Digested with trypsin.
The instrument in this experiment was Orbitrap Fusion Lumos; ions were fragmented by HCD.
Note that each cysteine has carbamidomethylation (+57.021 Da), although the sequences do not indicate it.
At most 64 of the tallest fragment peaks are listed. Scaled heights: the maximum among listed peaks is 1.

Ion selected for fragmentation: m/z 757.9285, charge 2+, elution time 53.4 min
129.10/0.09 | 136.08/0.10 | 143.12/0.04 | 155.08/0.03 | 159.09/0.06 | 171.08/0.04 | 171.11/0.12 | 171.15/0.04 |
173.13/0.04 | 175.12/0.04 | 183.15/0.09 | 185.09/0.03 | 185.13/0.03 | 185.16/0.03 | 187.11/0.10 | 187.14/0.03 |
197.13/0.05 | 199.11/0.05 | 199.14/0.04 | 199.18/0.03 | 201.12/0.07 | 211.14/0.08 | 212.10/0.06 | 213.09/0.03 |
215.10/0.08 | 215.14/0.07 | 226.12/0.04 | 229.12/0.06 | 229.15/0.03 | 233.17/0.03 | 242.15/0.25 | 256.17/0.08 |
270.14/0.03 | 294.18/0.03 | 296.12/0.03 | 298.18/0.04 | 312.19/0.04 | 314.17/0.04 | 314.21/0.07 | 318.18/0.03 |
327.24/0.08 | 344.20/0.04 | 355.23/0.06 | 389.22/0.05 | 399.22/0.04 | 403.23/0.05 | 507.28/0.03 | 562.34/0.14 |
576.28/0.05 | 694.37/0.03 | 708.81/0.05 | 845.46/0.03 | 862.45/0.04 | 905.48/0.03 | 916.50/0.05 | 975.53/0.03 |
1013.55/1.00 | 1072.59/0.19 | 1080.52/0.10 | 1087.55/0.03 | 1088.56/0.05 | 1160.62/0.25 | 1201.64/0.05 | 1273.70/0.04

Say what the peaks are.
576.28: y6
845.46: y8
916.50: y9
1013.55: y10
507.28: y10(2+)
1160.62: y11
1273.70: y12
171.11: b2
242.15: b3
355.23: b4
143.12: a2
327.24: a4
212.10: internal PGG
256.17: internal AAL
403.23: internal AALF

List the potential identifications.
{"VAALFPALRPGGFQA": "confident, 99%"}